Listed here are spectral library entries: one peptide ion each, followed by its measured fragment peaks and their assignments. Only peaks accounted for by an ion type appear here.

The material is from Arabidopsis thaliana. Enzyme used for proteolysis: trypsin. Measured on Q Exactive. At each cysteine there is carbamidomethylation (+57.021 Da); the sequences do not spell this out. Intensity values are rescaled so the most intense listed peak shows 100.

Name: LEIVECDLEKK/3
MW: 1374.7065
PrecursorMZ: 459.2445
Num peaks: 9
452.218 25 y7-H2O++
461.220 14 y7++
510.760 42 y8++
567.301 17 y9++
622.813 10 y10-H2O++
632.362 12 y5
792.394 44 y6
921.440 100 y7
1020.505 66 y8
Probability: 99%

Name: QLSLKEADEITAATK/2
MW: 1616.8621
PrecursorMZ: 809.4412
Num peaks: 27
390.238 5 y4
424.252 5 b4-H2O
491.284 7 y5
552.349 5 b5-H2O
588.811 7 y11++
605.822 6 b11-H2O++
614.834 2 b11++
645.352 2 y12++
682.377 4 b6-NH3
688.871 9 y13++
699.404 2 b6
733.418 5 y7
745.415 4 y14++
800.440 100 prec-H2O++
848.451 7 y8
868.438 5 b8-NH3
885.466 3 b8
901.480 2 y9-H2O
919.478 17 y9
996.498 5 b9-H2O
1014.520 4 b9
1030.518 7 y10-H2O
1048.519 34 y10
1176.614 26 y11
1281.668 5 b12-H2O
1289.702 10 y12
1376.734 26 y13
Probability: 99%